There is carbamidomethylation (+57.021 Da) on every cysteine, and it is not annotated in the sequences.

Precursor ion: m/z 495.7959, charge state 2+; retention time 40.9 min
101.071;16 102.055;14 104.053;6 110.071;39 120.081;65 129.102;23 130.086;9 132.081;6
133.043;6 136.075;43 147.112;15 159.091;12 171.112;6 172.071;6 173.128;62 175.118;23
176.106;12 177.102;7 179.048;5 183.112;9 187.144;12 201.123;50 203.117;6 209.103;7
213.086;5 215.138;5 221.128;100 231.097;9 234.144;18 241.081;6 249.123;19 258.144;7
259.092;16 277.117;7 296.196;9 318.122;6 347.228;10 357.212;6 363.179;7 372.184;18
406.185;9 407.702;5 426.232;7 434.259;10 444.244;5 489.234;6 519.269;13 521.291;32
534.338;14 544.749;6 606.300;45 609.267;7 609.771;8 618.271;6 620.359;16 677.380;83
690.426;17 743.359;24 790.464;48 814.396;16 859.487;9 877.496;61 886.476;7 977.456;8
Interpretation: ISLGVSSLSK
Conf.: 99%
Mods: none | Formula: C43H79N11O15 | Calculated mass: 989.5757 Da | Error: +1.5 ppm | Intensity explained: 41% | Cleavages seen: 9 of 9 | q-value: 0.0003 | From protein: Glyoxalase domain-containing protein 4-like (LOC116293620, A0A6P8HPE6) | Residues: 140-149 | Observed mass: 989.577 Da | Order taken from the database: none
Assignments:
  129.102 y1-H2O
  130.086 y1-NH3
  147.112 y1
  173.128 a2
  183.112 b2-H2O
  201.123 b2
  234.144 y2
  258.144 int(SLG)
  296.196 b3-H2O
  347.228 y3
  357.212 int(SLGV)
  434.259 y4
  521.291 y5
  620.359 y6
  677.380 y7
  790.464 y8
  859.487 y9-H2O
  877.496 y9

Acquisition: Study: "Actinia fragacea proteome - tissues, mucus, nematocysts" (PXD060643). The sample was taken from Actinia fragacea. Sample details: material: nematocysts; extract: SDT buffer protein extract, trypsin digest. Proteolytic enzyme: trypsin. For these measurements the instrument was Q Exactive HF.